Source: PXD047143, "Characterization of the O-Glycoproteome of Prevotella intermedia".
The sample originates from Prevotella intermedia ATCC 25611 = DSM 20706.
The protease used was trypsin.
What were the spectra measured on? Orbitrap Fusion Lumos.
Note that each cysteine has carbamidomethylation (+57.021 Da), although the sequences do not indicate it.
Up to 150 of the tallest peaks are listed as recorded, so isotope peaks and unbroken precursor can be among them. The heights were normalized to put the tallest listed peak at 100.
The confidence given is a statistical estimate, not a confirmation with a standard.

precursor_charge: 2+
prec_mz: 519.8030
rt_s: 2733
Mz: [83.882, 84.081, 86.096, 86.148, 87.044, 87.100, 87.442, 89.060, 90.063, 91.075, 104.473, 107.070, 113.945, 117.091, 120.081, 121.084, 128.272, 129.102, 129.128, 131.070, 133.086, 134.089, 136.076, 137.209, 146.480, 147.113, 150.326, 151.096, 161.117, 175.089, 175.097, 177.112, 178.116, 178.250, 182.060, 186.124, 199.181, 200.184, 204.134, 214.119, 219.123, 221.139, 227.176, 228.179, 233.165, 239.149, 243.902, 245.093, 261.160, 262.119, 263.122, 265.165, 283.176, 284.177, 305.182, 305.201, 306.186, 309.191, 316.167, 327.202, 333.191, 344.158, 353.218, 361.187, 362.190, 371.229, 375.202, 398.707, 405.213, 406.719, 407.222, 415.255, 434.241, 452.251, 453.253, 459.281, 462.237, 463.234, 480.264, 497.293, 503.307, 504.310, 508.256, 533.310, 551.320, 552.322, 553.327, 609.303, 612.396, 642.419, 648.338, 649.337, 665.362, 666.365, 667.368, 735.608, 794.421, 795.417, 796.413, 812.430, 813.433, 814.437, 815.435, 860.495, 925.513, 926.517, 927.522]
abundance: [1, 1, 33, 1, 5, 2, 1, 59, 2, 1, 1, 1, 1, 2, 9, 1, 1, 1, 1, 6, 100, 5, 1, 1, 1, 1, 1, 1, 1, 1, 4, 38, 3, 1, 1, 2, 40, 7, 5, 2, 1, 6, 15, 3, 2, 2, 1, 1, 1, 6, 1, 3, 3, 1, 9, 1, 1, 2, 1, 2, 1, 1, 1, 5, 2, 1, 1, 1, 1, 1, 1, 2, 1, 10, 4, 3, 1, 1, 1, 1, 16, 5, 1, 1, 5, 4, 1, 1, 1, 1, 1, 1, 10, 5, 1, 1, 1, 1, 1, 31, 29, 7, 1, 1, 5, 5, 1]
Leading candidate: LLFNVFTGK (0.99)
Molecular formula: C51H79N11O12
Mass error: +0.5 ppm
Matched intensity: 46%
Stretches of unproven order: none
Annotated peaks: 84.081: imm K-17; 86.096: imm L/I; 87.100: imm L/I isotope; 120.081: imm F; 121.084: imm F isotope; 129.102: y1-18; 147.113: y1; 186.124: y2-18; 199.181: a2; 200.184: a2 isotope; 204.134: y2; 227.176: b2; 228.179: b2 isotope; 305.182: y3; 306.186: y3 isotope; 361.187: int. FNV; 362.190: int. FNV isotope; 375.202: int. LFN; 405.213: int. VFTG; 406.719: y7(2+); 407.222: y7(2+) isotope; 434.241: y4-18; 452.251: y4; 453.253: y4 isotope; 462.237: int. NVFT; 508.256: int. FNVF; 533.310: y5-18; 551.320: y5; 552.322: y5 isotope; 553.327: y5 2nd isotope; 648.338: y6-17; 649.337: y6-17 isotope; 665.362: y6; 666.365: y6 isotope; 667.368: y6 2nd isotope; 794.421: y7-18; 812.430: y7; 813.433: y7 isotope; 814.437: y7 2nd isotope; 815.435: y7 3rd isotope; 925.513: y8; 926.517: y8 isotope; 927.522: y8 2nd isotope